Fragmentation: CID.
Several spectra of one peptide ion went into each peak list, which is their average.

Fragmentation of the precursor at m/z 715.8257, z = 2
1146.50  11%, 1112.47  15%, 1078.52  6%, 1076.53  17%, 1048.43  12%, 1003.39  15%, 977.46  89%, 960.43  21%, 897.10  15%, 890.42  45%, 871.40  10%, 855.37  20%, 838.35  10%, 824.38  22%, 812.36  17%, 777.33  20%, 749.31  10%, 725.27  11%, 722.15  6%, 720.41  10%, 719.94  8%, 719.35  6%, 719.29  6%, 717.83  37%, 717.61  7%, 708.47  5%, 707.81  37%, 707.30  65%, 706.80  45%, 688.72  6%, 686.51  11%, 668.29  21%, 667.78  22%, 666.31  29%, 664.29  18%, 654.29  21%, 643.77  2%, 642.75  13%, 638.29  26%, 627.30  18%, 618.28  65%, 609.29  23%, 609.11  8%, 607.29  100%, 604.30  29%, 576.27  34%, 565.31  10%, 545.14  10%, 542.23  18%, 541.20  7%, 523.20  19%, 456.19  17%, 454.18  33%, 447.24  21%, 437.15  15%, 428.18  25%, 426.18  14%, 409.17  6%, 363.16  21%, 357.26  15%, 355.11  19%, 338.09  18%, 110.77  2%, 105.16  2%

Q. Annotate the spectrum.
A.
y4	447.24
y5	576.27
y7	777.33
y8	890.42
y9	977.46
y10	1076.53
y11++	607.29
b3	355.11
b4	454.18
b5	541.20
b6	654.29
b8	855.37
b8++	428.18
b10	1112.47
y9-NH3	960.43
y12-NH3++	627.30
b5-H2O	523.20
b8-NH3	838.35
a4	426.18
precursor-H2O++	706.80
precursor-NH3++	707.30

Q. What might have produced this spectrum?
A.
  C(+57.02)GHVSLSNEQGSR, high

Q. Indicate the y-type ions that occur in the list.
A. y4, y5, y7, y8, y9, y10 and y11.